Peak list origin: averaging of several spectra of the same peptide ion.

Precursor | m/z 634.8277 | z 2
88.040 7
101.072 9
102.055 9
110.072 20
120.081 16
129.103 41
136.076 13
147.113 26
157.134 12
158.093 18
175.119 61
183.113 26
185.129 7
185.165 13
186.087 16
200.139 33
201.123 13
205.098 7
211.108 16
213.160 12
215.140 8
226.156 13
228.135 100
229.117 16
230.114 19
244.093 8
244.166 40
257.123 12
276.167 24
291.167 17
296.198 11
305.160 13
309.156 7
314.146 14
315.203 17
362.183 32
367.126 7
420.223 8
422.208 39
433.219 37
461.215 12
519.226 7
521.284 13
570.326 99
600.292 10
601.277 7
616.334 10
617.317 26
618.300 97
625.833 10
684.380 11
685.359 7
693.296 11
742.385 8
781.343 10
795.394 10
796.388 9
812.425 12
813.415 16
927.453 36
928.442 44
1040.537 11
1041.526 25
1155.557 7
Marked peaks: 147.113 -> y1, 244.166 -> y2, 315.203 -> y3, 570.326 -> y6, 684.380 -> y7, 813.415 -> y8, 928.442 -> y9, 1041.526 -> y10, 1155.557 -> y11, 228.135 -> b2, 796.388 -> b7, 129.103 -> y1-H2O, 226.156 -> y2-H2O, 795.394 -> y8-H2O, 211.108 -> b2-NH3, 200.139 -> a2, 625.833 -> precursor-H2O^2+, 230.114 -> int GTA, 88.040 -> imm D
Top hit: LNIDQ[Deamidated]NPGTAPK
Estimated confidence: leaning, 75%
Other contenders: LNIDQN[Deamidated]PGTAPK - doubtful, 25%
From protein: Thioredoxin 1 (trxA, P0AA25); Taxon: Escherichia coli

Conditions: Taxonomy: Escherichia coli. Ions fragmented via HCD.